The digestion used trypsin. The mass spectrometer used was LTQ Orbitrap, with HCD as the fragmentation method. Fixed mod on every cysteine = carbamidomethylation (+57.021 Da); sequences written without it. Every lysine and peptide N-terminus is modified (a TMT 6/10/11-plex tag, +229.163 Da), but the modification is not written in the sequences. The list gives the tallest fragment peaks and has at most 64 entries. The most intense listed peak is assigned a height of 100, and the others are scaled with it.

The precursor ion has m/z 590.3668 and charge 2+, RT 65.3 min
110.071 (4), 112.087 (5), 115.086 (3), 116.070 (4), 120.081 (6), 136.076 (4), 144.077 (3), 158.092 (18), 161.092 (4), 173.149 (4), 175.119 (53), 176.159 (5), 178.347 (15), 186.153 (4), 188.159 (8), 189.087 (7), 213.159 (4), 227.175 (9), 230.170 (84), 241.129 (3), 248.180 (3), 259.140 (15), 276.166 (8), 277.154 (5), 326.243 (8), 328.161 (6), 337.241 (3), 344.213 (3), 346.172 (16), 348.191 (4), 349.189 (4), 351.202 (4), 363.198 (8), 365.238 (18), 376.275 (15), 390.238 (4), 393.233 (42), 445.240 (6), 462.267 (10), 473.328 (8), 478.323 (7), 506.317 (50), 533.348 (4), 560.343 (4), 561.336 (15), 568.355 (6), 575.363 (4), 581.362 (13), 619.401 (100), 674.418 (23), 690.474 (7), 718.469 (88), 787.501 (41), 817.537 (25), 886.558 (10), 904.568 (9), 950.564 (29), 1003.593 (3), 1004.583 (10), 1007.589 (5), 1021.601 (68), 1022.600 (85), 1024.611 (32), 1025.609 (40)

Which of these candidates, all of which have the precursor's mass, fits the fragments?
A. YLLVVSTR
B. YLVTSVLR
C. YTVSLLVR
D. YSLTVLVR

A. Matched b and y fragment ions: 13 for A, 5 for B, 3 for C and 3 for D.

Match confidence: very high
Fragment matches: {"112.09": "imm R-NH3", "136.08": "imm Y", "158.09": "y1-NH3", "161.09": "int. ST-CO", "175.12": "y1", "189.09": "int. ST", "213.16": "int. LV", "227.18": "int. LL", "230.17": "intact tag", "259.14": "y2-NH3", "276.17": "y2", "326.24": "int. LLV", "346.17": "y3-NH3", "363.20": "y3", "365.24": "a1", "393.23": "b1", "445.24": "y4-NH3", "462.27": "y4", "478.32": "a2", "506.32": "b2", "561.34": "y5", "581.36": "parent-H2O^2", "619.40": "b3", "674.42": "y6", "690.47": "a4", "718.47": "b4", "787.50": "y7", "817.54": "b5", "886.56": "b6-H2O", "904.57": "b6"}